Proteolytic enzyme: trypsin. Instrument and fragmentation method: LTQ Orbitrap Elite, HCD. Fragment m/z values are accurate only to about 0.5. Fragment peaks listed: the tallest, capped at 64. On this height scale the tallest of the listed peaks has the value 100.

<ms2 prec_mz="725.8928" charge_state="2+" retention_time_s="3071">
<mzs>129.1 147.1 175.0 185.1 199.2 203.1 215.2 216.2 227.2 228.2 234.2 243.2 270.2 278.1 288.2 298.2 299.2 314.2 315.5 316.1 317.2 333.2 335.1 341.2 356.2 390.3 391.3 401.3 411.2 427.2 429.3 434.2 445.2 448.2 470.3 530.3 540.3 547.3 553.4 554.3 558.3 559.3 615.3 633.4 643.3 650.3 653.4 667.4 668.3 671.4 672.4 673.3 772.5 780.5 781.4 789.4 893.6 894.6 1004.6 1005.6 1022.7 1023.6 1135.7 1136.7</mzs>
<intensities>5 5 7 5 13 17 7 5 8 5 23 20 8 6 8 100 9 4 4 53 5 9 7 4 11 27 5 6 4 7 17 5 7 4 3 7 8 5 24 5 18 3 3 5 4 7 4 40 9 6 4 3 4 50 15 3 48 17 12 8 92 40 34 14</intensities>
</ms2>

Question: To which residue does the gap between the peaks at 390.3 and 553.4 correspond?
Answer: The gap amounts to 163.1; the matching residue is tyrosine (Y) at residue mass 163.1.

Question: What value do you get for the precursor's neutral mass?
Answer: It comes to 1449.771 Da, via (m/z − 1.00728) × 2.

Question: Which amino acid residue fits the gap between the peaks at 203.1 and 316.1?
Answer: The residue matching the gap of 113.0 is leucine or isoleucine (L/I), residue mass 113.1.

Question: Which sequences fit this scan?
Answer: {"DSLIEILNYGVSK": 0.99}

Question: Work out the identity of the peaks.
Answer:
  147.1 y1
  234.2 y2
  333.2 y3
  390.3 y4
  553.4 y5
  667.4 y6
  780.5 y7
  893.6 y8
  1022.7 y9
  1135.7 y10
  203.1 b2
  316.1 b3
  429.3 b4
  558.3 b5
  671.4 b6
  129.1 y1-H2O
  650.3 y6-NH3
  1004.6 y9-H2O
  185.1 b2-H2O
  298.2 b3-H2O
  411.2 b4-H2O
  540.3 b5-H2O
  653.4 b6-H2O
  175.0 a2
  288.2 a3
  401.3 a4
  530.3 a5
  391.3 y4 13C
  554.3 y5 13C
  559.3 b5 13C
  668.3 y6 13C
  781.4 y7 13C
  894.6 y8 13C
  1023.6 y9 13C
  1136.7 y10 13C